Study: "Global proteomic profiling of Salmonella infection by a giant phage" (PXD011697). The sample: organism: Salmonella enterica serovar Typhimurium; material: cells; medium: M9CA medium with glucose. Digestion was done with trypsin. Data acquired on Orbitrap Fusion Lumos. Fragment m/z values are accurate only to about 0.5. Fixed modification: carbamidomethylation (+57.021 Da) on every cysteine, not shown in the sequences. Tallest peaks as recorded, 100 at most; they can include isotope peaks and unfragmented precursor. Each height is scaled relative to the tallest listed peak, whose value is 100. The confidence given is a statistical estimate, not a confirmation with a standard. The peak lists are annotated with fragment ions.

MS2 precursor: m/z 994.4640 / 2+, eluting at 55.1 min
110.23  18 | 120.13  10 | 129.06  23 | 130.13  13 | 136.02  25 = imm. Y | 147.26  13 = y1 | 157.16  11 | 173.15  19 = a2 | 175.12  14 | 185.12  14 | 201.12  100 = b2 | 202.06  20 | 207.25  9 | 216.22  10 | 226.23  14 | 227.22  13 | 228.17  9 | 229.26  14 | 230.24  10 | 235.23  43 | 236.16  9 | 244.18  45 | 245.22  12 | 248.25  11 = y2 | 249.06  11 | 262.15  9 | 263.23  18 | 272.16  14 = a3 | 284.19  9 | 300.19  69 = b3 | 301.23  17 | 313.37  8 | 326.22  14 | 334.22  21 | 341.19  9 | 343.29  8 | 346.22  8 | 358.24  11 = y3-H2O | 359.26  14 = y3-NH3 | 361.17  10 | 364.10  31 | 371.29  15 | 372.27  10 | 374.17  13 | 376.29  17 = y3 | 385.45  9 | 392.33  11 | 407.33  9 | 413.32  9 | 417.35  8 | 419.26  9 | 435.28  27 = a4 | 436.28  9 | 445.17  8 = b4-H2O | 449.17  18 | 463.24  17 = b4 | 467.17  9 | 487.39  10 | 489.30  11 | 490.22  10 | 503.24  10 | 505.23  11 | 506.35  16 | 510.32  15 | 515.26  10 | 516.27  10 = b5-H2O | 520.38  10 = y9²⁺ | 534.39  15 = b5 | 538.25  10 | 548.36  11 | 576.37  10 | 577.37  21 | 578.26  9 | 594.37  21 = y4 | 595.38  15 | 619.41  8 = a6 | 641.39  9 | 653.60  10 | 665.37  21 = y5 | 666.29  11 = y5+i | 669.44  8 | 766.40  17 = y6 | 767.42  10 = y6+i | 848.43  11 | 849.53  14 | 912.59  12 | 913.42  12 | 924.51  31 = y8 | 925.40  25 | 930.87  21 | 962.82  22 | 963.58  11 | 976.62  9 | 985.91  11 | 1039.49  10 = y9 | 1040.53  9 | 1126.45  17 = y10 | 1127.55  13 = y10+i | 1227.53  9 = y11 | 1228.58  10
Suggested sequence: AEVYALNTSDGTTAW(diox)QTK
Confidence in the match: 90%
Mods: dioxidation on W15
Formula: C85H130N22O33
Cleavages seen: 14 of 17
Neutral mass: 1986.913 Da
Order taken from the database: A1-E2, L6-N7, G11-T12